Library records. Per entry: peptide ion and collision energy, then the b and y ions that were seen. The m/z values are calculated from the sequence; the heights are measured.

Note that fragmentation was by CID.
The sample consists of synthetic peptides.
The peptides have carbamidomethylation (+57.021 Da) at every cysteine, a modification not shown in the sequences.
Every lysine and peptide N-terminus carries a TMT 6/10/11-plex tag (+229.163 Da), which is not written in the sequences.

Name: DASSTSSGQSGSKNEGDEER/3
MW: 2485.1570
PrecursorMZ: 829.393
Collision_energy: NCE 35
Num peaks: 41
304.162 14 y2
345.197 12 b1
416.234 6 b2
433.204 26 y3
503.266 6 b3
590.298 4 b4
603.302 2 y8++
605.253 15 y5
646.818 5 y9++
675.328 6 y10++
691.346 5 b5
718.844 7 y11++
734.295 5 y6
778.378 7 b6
782.874 2 y12++
811.384 19 y13++
819.920 8 b13++
848.338 5 y7
854.900 2 y14++
865.410 4 b7
876.942 11 b14++
898.416 5 y15++
922.432 3 b8
941.463 32 b15++
948.940 4 y16++
969.974 7 b16++
992.456 6 y17++
1027.487 100 b17++
1035.972 10 y18++
1050.490 6 b9
1071.491 24 y19++
1092.009 32 b18++
1137.522 2 b10
1156.530 32 b19++
1194.544 2 b11
1205.596 1 y8
1281.576 1 b12
1292.628 1 y9
1349.649 1 y10
1436.682 1 y11
1896.873 1 y16

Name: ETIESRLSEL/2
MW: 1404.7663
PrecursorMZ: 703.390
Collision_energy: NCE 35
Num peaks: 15
359.213 25 b1
460.260 30 b2
461.261 6 y4
473.264 33 b6++
524.288 5 y9++
529.806 14 b7++
573.345 77 b3
617.362 5 y5
637.843 100 b9++
704.394 2 y6
789.419 9 b5
833.436 12 y7
945.520 2 b6
946.520 12 y8
1047.568 31 y9

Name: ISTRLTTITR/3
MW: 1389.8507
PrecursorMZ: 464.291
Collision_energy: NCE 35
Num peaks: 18
175.119 32 y1
276.167 12 y2
343.254 18 b1
344.221 88 b4++
389.251 25 y3
400.763 8 b5++
430.286 25 b2
451.287 2 b6++
481.293 5 y8++
490.298 50 y4
501.811 30 b7++
524.809 15 y9++
531.334 15 b3
558.353 50 b8++
591.346 65 y5
608.877 100 b9++
687.435 5 b4
704.430 45 y6

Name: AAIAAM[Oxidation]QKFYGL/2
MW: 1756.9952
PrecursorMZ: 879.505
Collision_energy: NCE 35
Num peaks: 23
301.207 8 b1
372.244 17 b2
485.328 19 b3
556.366 18 b4
566.307 8 y7++
601.826 1 y8++
627.403 19 b5
630.381 1 b8++
637.344 3 y9++
693.886 5 y10++
703.915 2 b9++
729.405 4 y11++
774.438 100 b6
785.447 5 b10++
813.958 4 b11++
856.513 12 y5
902.497 2 b7
984.572 11 y6
1131.607 13 y7
1202.644 13 y8
1273.681 20 y9
1386.765 4 y10
1457.802 6 y11

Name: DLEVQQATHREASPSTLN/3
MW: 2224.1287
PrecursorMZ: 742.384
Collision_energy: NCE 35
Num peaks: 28
345.197 10 b1
347.193 2 y3
531.277 26 y5
587.324 17 b3
618.309 12 y6
642.321 5 y12++
686.392 33 b4
689.346 52 y7
704.381 38 b10++
706.350 12 y13++
768.902 21 b11++
770.379 5 y14++
804.421 90 b12++
814.451 7 b5
818.389 2 y8
819.913 12 y15++
847.937 100 b13++
896.463 7 b14++
939.979 31 b15++
940.977 5 y17++
942.509 7 b6
974.490 7 y9
990.503 24 b16++
1013.547 5 b7
1047.045 17 b17++
1111.549 2 y10
1114.594 5 b8
1212.597 5 y11

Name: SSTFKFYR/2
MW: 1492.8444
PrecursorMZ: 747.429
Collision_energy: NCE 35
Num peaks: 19
317.202 8 b1
338.182 3 y2
404.234 4 b2
421.758 3 y4++
485.251 8 y3
495.292 4 y5++
505.282 16 b3
545.816 3 y6++
578.842 17 b6++
589.332 10 y7++
652.350 13 b4
660.374 100 b7++
842.509 9 y4
989.577 14 y5
1009.608 7 b5
1090.625 8 y6
1156.677 6 b6
1177.657 14 y7
1319.740 33 b7

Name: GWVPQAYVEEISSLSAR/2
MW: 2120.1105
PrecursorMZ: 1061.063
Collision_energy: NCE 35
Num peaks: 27
446.272 4 y4
473.271 37 b2
533.304 2 y5
545.791 4 y10++
572.339 49 b3
620.336 4 y6
669.392 1 b4
733.420 8 y7
775.396 1 y14++
797.451 6 b5
824.931 1 y15++
862.463 8 y8
868.488 6 b6
991.505 6 y9
1031.551 8 b7
1090.574 6 y10
1130.620 5 b8
1253.637 9 y11
1259.662 5 b9
1324.674 7 y12
1388.705 6 b10
1452.733 2 y13
1501.789 4 b11
1549.786 100 y14
1648.854 9 y15
1834.933 2 y16
1947.006 1 b16

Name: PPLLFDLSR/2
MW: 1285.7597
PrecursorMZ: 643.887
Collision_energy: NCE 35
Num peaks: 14
262.151 1 y2
375.235 51 y3
375.711 3 y6++
490.262 2 y4
537.360 10 b3
637.330 1 y5
650.444 12 b4
750.414 3 y6
797.512 8 b5
863.499 2 y7
912.539 100 b6
960.551 24 y8
1025.623 10 b7
1112.655 9 b8

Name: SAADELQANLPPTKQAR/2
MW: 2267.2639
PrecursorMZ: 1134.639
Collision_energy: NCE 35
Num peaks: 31
374.215 1 y3
388.239 3 b2
459.276 5 b3
574.303 35 b4
703.346 19 b5
731.473 3 y4
783.470 2 y12++
816.430 16 b6
832.520 1 y5
847.991 24 y13++
905.505 2 y14++
929.573 8 y6
944.489 22 b7
948.036 1 b14++
976.542 2 y16++
1012.065 3 b15++
1015.526 17 b8
1026.626 100 y7
1047.583 8 b16++
1139.710 5 y8
1242.653 48 b10
1253.753 13 y9
1324.790 17 y10
1339.706 2 b11
1436.758 3 b12
1452.848 10 y11
1565.932 8 y12
1694.975 16 y13
1810.002 2 y14
1881.039 2 y15
1952.076 1 y16

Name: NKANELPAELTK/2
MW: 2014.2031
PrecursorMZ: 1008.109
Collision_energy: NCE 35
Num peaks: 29
344.213 1 b1
376.276 17 y1
477.323 17 y2
565.337 10 y8++
590.407 25 y3
648.887 3 b8++
657.877 1 y10++
701.471 19 b2
713.409 13 b9++
719.450 11 y4
769.951 6 b10++
772.508 13 b3
790.487 8 y5
820.475 5 b11++
836.506 12 y11++
886.551 25 b4
887.540 100 y6
1000.624 13 y7
1015.594 40 b5
1128.678 64 b6
1129.667 44 y8
1225.730 2 b7
1243.710 11 y9
1296.768 8 b8
1314.747 13 y10
1425.810 22 b9
1538.894 10 b10
1639.942 7 b11
1672.005 2 y11

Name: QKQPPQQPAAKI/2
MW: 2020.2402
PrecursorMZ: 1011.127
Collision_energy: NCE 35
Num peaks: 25
358.229 2 b1
489.360 7 y2
560.397 7 y3
589.858 3 y9++
631.434 1 y4
647.388 5 b7++
695.914 1 b8++
715.487 21 b2
728.487 43 y5
731.433 3 b9++
766.951 4 b10++
832.517 13 y11++
843.545 100 b3
856.545 5 y6
940.598 4 b4
945.580 69 b11++
984.604 4 y7
1081.657 9 y8
1165.709 10 b6
1178.709 94 y9
1293.768 29 b7
1306.768 5 y10
1461.858 6 b9
1532.895 9 b10
1664.026 2 y11

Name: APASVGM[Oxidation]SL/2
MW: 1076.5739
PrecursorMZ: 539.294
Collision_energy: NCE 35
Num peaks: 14
219.134 33 y2
301.207 49 b1
366.169 12 y3
398.260 4 b2
423.191 51 y4
469.297 61 b3
522.259 67 y5
556.329 53 b4
609.291 41 y6
655.398 100 b5
712.419 27 b6
777.381 53 y8
859.455 78 b7
946.487 4 b8

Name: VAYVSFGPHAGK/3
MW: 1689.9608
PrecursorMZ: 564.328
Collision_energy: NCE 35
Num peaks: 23
321.200 24 y4++
329.239 5 b1
369.727 25 y5++
376.276 17 y1
398.237 20 y6++
400.276 12 b2
433.297 100 y2
471.772 18 y7++
504.334 76 y3
515.288 7 y8++
594.324 99 b9++
629.843 43 b10++
641.393 21 y4
646.353 8 y10++
658.353 9 b11++
662.407 19 b4
681.872 8 y11++
738.446 13 y5
749.440 22 b5
795.467 5 y6
896.508 11 b6
953.529 35 b7
1029.568 2 y8